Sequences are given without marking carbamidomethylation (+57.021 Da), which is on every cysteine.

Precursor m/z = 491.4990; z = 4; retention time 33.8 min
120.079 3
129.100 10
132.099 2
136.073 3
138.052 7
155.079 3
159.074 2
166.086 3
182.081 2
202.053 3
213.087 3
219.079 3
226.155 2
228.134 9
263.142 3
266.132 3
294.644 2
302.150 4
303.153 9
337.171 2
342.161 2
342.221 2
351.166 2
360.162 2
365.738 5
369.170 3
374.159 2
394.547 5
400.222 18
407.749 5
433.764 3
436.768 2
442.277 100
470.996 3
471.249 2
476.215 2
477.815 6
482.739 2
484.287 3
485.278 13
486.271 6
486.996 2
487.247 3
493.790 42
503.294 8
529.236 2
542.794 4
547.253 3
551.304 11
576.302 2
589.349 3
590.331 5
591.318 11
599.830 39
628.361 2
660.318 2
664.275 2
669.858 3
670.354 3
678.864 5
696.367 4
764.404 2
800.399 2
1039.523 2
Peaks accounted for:
213.087,int PD
219.079,b2
228.134,y2-18
374.159,b7-18^2+
400.222,y10^3+
476.215,b4
484.287,int DVRI
485.278,y4-18
486.271,y4-17
486.996,precursor-18^4+
487.247,precursor-17^4+
493.790,y8^2+
503.294,y4
542.794,y9-17^2+
551.304,y9^2+
591.318,y10-17^2+
599.830,y10^2+
664.275,b6
669.858,y12-18^2+
670.354,y12-17^2+
678.864,y12^2+
696.367,int PDVRID
800.399,y14-17^2+
Call: AM[Oxidation]KEMGTPDVRIDTRLN (very strong, 98%)
Modified residues: oxidation on M2 | Elemental formula: C80H139N25O28S2 | Share of listed intensity explained: 47% | Bonds covered: 8 of 16 | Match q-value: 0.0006 | Source protein: Large ribosomal subunit protein eL31 (RPL31, P62899) | Protein positions: 53-69 | Organism: Homo sapiens | Neutral mass: 1961.967 Da

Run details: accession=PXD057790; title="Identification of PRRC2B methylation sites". This one is from Homo sapiens. Conditions of this sample: strain: HEK 293T; extract: chymotrypsin digest. The enzyme used for digestion was chymotrypsin. Instrument = Q Exactive; fragmentation = HCD.